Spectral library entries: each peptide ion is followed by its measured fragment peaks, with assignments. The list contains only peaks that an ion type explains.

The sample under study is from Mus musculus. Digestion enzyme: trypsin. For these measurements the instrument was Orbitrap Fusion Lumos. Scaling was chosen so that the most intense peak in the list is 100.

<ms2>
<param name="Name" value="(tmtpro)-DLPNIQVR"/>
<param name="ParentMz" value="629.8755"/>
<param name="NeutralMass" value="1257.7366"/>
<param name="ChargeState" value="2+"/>
<Mz>158.092 175.119 257.160 274.187 305.214 325.187 385.219 392.246 402.246 420.241 438.270 453.245 505.330 515.329 533.325 552.313 612.345 709.398 716.424 726.424 744.420 822.480 829.508 839.508 857.503 985.561 1258.742</Mz>
<y>4 18 3 3 14 10 2 3 3 21 2 7 2 3 18 3 4 6 2 17 22 5 4 100 7 3 55</y>
<assignment>"y1-NH3" "y1" "y2-NH3" "y2" "intact tag" "int(LPN)" "y3-NH3" "a1" "y3" "b1" "int(LPNI)" "int(PNIQ)" "a2" "y4" "b2" "int(PNIQV)" "y5-NH3" "y6-NH3" "a4" "y6" "b4" "y7-NH3" "a5" "y7" "b5" "b6" "precursor"</assignment>
</ms2>
Reliability: confident

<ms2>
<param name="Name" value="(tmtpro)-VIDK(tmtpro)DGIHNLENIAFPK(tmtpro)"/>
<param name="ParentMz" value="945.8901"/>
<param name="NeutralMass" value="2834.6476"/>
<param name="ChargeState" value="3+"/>
<Mz>110.071 120.080 305.214 357.174 376.287 404.282 451.319 517.366 548.372 618.874 632.393 695.440 743.949 766.476 800.967 857.509 979.052 1035.601 1071.106 1179.721</Mz>
<y>29 10 49 6 9 19 43 10 100 9 11 16 7 12 19 9 22 7 7 10</y>
<assignment>"imm(H)" "imm(F)" "intact tag" "int(NLE)" "a1" "b1" "y1" "b2" "y2" "b6^2" "b3" "y3" "b8^2" "y4" "b9^2" "b10^2" "b12^2" "b13^2" "b14^2" "b5"</assignment>
</ms2>
Reliability: confident

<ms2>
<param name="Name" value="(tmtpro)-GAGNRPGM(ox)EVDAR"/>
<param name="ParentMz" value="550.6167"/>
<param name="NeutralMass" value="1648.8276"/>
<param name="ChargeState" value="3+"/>
<Mz>112.087 157.108 158.092 175.119 229.129 246.156 305.214 361.182 362.235 433.272 460.251 490.293 589.294 595.798 604.335 732.442 743.410 760.438 826.403 890.403 1126.589 1340.685 1404.683 1649.832</Mz>
<y>2 2 7 19 6 100 7 2 3 4 3 3 4 2 2 5 3 7 17 1 5 37 5 4</y>
<assignment>"imm(R-NH3)" "y1-H2O" "y1-NH3" "y1" "y2-NH3" "y2" "intact tag" "y3" "b1" "b2" "y4" "b3" "y5" "b9^2" "b4" "a5" "b5-NH3" "b5" "y8-CH4SO" "y8" "b9-CH4SO" "b11-CH4SO" "b11" "precursor"</assignment>
</ms2>
Reliability: confident